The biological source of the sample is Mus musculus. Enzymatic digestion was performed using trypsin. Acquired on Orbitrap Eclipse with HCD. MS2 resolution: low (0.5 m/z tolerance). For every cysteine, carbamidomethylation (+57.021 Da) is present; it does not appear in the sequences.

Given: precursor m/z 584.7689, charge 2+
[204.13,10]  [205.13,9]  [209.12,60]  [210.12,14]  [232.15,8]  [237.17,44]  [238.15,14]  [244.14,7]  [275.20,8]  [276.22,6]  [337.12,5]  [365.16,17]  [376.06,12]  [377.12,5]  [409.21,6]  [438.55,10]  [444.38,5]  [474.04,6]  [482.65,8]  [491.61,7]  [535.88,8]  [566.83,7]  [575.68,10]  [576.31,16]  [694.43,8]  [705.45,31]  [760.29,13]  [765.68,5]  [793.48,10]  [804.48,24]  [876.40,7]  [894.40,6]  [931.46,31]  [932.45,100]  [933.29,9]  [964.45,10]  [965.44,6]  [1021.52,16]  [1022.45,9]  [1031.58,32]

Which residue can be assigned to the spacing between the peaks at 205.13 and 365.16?
Delta = 160.03; match: cysteine (C) with carbamidomethylation (residue mass 160.03).

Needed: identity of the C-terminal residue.
Lysine (K).

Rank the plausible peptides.
FGCVESGTSPK
Est. probability: 99%
Next best: nothing close

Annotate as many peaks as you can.
| m/z | ion |
|---|---|
| 244.14 | y2 |
| 576.31 | y6 |
| 705.45 | y7 |
| 804.48 | y8 |
| 964.45 | y9 |
| 482.65 | y9^2 |
| 1021.52 | y10 |
| 205.13 | b2 |
| 365.16 | b3 |
| 337.12 | a3 |
| 575.68 | parent-18^2 |
| 965.44 | y9 13C |

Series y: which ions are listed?
y2, y6, y7, y8, y9 and y10.

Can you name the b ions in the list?
b2 and b3.

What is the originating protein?
LIM domain-containing protein 1 (Limd1, Q9QXD8), residues 364 to 374.

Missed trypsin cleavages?
No.